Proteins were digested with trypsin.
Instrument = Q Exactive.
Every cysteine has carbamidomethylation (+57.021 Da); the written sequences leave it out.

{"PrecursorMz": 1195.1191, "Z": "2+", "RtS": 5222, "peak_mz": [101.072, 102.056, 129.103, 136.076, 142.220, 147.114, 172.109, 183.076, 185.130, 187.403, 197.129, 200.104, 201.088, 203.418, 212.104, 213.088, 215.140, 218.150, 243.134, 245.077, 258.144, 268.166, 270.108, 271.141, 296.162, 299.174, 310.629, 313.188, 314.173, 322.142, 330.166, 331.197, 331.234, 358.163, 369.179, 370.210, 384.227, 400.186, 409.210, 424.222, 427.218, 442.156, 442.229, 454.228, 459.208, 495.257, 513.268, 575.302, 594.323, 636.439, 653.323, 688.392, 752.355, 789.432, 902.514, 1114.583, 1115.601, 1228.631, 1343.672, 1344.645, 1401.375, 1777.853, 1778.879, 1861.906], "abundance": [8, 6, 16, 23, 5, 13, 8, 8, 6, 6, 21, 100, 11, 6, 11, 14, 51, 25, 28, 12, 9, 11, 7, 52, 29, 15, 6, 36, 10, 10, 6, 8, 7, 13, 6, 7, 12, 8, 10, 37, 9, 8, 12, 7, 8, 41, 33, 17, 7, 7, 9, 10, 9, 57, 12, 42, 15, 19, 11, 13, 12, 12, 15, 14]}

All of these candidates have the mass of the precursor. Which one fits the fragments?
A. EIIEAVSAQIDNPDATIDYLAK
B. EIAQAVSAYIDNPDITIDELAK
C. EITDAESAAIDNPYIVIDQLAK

Chosen: B (EIAQAVSAYIDNPDITIDELAK). How many b and y ions does each candidate match? 4 for A, 15 for B and 5 for C.

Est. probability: 99%
Interpreted peaks: 101.072 is imm(Q); 102.056 is a1; 129.103 is y1-18; 136.076 is imm(Y); 147.114 is y1; 172.109 is int(AQ-28); 185.130 is int(IA); 200.104 is int(AQ); 212.104 is int(NP); 213.088 is int(PD); 215.140 is a2; 218.150 is y2; 243.134 is b2; 245.077 is int(DE); 258.144 is int(AVS); 271.141 is int(AQA); 296.162 is b3-18; 299.174 is int(QAV); 313.188 is int(IAQ); 314.173 is b3; 322.142 is int(SAY); 330.166 is int(DIT); 331.234 is y3; 358.163 is int(IDE); 370.210 is int(AQAV); 424.222 is b4-18; 427.218 is int(PDIT); 442.156 is int(DNPD); 442.229 is b4; 459.208 is int(TIDE); 495.257 is b5-18; 513.268 is b5; 575.302 is y5; 594.323 is b6-18; 688.392 is y6; 789.432 is y7; 902.514 is y8; 1114.583 is y10; 1228.631 is y11; 1343.672 is y12; 1777.853 is y16